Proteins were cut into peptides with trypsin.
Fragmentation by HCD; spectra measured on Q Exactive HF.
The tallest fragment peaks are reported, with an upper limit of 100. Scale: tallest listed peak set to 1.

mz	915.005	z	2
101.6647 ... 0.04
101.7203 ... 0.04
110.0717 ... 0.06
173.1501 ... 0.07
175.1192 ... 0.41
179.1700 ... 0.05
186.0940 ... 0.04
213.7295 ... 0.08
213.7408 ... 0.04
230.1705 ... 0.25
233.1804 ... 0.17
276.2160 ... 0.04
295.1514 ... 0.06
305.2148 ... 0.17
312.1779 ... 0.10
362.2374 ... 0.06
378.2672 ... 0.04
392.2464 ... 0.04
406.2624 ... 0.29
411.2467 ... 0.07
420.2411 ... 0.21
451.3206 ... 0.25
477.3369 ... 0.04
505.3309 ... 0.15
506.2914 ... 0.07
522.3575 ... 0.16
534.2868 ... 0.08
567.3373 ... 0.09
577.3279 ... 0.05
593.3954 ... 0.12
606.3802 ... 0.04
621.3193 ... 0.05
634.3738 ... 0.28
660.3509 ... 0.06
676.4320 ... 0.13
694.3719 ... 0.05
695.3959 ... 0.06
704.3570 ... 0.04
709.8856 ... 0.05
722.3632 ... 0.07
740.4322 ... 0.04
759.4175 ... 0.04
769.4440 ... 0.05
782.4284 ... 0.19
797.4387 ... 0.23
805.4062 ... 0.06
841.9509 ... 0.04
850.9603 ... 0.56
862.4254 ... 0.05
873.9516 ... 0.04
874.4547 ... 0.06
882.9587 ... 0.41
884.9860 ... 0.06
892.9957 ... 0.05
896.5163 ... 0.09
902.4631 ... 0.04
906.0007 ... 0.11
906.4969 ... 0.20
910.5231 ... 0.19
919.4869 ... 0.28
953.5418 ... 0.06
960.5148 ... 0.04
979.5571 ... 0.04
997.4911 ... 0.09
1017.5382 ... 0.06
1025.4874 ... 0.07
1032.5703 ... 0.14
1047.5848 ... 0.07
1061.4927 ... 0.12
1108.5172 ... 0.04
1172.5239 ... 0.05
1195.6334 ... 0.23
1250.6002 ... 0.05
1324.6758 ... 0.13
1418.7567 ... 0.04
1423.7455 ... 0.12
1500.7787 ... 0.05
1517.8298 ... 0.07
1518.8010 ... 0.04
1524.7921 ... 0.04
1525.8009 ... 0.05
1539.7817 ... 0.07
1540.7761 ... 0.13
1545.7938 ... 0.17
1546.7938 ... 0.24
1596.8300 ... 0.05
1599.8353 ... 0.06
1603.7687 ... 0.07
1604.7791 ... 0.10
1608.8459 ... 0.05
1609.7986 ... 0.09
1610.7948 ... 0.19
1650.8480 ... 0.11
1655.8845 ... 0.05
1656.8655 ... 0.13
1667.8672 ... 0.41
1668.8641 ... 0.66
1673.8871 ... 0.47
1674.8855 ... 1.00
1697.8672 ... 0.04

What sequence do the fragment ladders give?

The precursor's neutral mass is 1827.995 Da, given m/z 915.005 and charge 2+.

y series, C-terminal residue first, counted from water plus a proton (19.018):
y1 175.1192: +156.1014 = R
y2 312.1779: +137.0587 = H
y3 411.2467: +99.0688 = V
y? 567.3373: +156.0906 = possibly R, or G + V (order not shown)
y? 695.3959: +128.0586 = Q
y? 782.4284: +87.0325 = S
y? 919.4869: +137.0585 = H
y? 1032.5703: +113.0834 = L/I
y? 1195.6334: +163.0631 = Y
y? 1324.6758: +129.0424 = E
y? 1423.7455: +99.0697 = V
Last y ion to MH+: 405.26 = T with the terminal +304.21

Stepping through the b ions from the N-terminus, beginning from a proton (1.007):
b1 406.2624: +405.2551 = T with the terminal +304.21
b2 505.3309: +99.0685 = V
b3 634.3738: +129.0429 = E
b4 797.4387: +163.0649 = Y
b5 910.5231: +113.0844 = L/I
b6 1047.5848: +137.0617 = H
b? 1418.7567: +371.1719 = a gap of unknown composition
b? 1517.8298: +99.0731 = V
From the final b ion to the full peptide (MH+, water subtracted): 293.16 = possibly H + R (order not shown)

Partial sequence: [TMTpro]-TVEYLHSQ[156.0906]VHR. Leu and Ile weigh the same, so both are written L.

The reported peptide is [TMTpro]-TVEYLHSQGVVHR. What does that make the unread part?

- GV: calculated 156.090, observed 156.0906
The peptide's calculated mass is 1827.992 Da.

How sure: almost certain
What each peak is: y1 at 175.1192; y2 at 312.1779; y3 at 411.2467; y5 at 567.3373; y6 at 695.3959; y7 at 782.4284; y8 at 919.4869; y9 at 1032.5703; y10 at 1195.6334; y11 at 1324.6758; y12 at 1423.7455; b1 at 406.2624; b2 at 505.3309; b3 at 634.3738; b4 at 797.4387; b5 at 910.5231; b6 at 1047.5848; b9^2+ at 660.3509; b10 at 1418.7567; b10^2+ at 709.8856; b11 at 1517.8298; b11^2+ at 759.4175; y2-NH3 at 295.1514; y8-NH3 at 902.4631; a1 at 378.2672; a2 at 477.3369; a3 at 606.3802; a4 at 769.4440; p-H2O^2+ at 906.0007; p-NH3^2+ at 906.4969; imm H at 110.0717; whole tag at 305.2148